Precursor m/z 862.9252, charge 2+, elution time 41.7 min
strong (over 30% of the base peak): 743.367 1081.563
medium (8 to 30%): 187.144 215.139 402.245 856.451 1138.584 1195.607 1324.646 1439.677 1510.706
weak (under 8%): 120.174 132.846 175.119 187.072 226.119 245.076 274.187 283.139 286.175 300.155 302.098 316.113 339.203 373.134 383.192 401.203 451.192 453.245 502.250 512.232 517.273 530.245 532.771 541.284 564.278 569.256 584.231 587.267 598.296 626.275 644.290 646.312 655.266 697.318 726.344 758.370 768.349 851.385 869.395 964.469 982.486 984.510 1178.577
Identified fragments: 175.12 (y1+ +R), 274.19 (y2+ +V), 402.25 (y3+ +Q), 517.27 (y4+ +D), 646.31 (y5+ +E), 743.37 (y6+ +P), 856.45 (y7+ +L), 984.51 (y8+ +Q), 1081.56 (y9+ +P), 541.28 (y9++), 1138.58 (y10+ +G), 1195.61 (y11+ +G), 1324.65 (y12+ +E), 1439.68 (y13+ +D), 1510.71 (y14+ +A), 215.14 (b2+ +TL), 286.18 (b3+ +A), 401.20 (b4+ +D), 530.25 (b5+ +E), 587.27 (b6+ +G), 644.29 (b7+ +G), 869.40 (b9+ +PQ), 982.49 (b10+ +L), 726.34 (y6-NH3+), 532.77 (y9-NH3++), 1178.58 (y11-NH3+), 383.19 (b4-H2O+), 512.23 (b5-H2O+), 569.26 (b6-H2O+), 626.28 (b7-H2O+), 851.39 (b9-H2O+), 964.47 (b10-H2O+), 187.14 (a2+), 502.25 (a5+), 187.07 (internal AD), 226.12 (internal PQ), 245.08 (internal DE), 283.14 (internal GPQ), 300.16 (internal LAD), 302.10 (internal DEG), 316.11 (internal ADE), 339.20 (internal PQL), 373.13 (internal EDQ)
Assignment: TLADEGGPQLPEDQVR
Chance of being right: 99%
Lower-ranked matches: n/a
Chemical formula: C72H117N21O28
Theoretical neutral mass: 1723.8377 Da
Mass error: -1.1 ppm
Share of listed intensity explained: 95%
Cleavages seen: 14 of 15
Stretches of unproven order: T1-L2

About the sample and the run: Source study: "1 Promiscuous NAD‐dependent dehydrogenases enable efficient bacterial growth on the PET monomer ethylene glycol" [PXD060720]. Species sampled: Paracoccus denitrificans SD1. Sample conditions: material: cells. Proteins were digested with trypsin. Acquired on Orbitrap Exploris 480 with HCD.